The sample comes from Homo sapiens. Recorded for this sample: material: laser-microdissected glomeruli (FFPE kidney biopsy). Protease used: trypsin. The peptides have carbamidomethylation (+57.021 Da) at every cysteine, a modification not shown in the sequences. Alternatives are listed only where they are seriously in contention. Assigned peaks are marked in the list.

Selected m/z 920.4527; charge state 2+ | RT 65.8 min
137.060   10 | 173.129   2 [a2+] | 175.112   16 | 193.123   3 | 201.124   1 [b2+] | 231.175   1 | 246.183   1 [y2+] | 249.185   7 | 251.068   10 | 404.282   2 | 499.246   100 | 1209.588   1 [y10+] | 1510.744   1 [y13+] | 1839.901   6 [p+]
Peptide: SIESTLDDLFRN[Deamidated]SDVK
Conf.: 0.60
Lower-ranked matches: SIESTLDDLFR[Deamidated]NSDVK 0.20
Precursor neutral mass: 1838.891 Da